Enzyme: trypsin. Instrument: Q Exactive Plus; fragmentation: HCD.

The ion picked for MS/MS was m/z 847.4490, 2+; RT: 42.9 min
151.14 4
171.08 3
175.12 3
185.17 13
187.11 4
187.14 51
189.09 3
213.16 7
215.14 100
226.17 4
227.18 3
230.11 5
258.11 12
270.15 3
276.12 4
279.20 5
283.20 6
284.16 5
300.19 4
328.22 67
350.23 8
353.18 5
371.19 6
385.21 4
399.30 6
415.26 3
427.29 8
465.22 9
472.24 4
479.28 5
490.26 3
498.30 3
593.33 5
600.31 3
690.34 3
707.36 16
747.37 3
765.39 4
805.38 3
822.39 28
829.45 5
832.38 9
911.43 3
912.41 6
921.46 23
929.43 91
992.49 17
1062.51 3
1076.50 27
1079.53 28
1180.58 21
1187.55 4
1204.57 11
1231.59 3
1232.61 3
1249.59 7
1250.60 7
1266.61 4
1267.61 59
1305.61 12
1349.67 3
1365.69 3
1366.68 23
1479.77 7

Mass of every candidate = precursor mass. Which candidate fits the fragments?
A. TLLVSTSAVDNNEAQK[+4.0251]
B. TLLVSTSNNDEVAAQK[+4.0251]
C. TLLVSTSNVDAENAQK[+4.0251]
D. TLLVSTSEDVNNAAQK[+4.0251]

TLLVSTSAVDNNEAQK[+4.0251], listed as A. Matched b and y ion counts: 16 for A, 12 for B, 13 for C and 12 for D.

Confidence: very high
Peaks accounted for: y1 151.14, y2 279.20, y3 350.23, y4 479.28, y6 707.36, y7 822.39, y8 921.46, y9 992.49, y10 1079.53, y11 1180.58, y12 1267.61, y13 1366.68, y14 1479.77, b2 215.14, b3 328.22, b4 427.29, y6-17 690.34, y12-18 1249.59, a2 187.14, a4 399.30, internal ST-18 171.08, internal LV-28 185.17, internal VS 187.11, internal ST 189.09, internal LV 213.16, internal LL 227.18, internal LVS 300.19, y12-18+i 1250.60